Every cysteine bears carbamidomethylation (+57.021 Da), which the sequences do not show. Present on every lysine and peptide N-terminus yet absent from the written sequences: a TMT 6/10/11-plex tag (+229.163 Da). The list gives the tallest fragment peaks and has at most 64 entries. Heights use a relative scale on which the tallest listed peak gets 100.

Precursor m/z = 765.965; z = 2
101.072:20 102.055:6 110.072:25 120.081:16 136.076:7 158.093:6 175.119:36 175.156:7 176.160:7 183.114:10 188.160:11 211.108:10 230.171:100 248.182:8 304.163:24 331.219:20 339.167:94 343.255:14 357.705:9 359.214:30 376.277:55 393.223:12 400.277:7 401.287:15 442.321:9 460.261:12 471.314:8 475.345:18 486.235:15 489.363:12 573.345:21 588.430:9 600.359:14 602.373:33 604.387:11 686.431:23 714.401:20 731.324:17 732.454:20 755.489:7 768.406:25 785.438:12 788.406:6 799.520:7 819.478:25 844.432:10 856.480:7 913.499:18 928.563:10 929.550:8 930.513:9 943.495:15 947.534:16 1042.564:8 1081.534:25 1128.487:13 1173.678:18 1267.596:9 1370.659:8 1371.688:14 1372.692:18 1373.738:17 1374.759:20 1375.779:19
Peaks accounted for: 101.07 [imm(Q)], 102.06 [imm(E)], 230.17 [tag ion], 331.22 [a1], 359.21 [b1], 376.28 [y1], 489.36 [y2], 588.43 [y3], 844.43 [b5], 943.50 [b6], 1042.56 [b7]
Best hit: EQEDIVVLK (prob. 0.85)
Modified residues: only the fixed ones
Formula: C63[13C]8H121N13[15N]2O21
Theoretical neutral mass: 1529.9071 Da
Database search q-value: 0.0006
Residues whose order the peaks leave open: Q2-I5
Probable co-eluting peptide: ETLIIEPEK, 2+, precursor 765.46. Ions: 460.26 [b2], 573.35 [b3], 602.37 [y3], 686.43 [b4], 799.52 [b5], 928.56 [b6]

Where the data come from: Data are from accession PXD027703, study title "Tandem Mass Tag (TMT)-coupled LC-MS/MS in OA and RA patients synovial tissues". Sample origin: Homo sapiens. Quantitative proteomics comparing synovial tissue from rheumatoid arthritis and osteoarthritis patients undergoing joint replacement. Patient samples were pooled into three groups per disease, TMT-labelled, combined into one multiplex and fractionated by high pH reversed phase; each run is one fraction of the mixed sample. Experimental condition: run type: fraction series; material: synovial tissue; mixed groups: rheumatoid arthritis pools and osteoarthritis pools; extract: high pH reversed-phase peptide fraction. Proteins were cut into peptides with trypsin. Spectra from Q Exactive, fragmentation method HCD.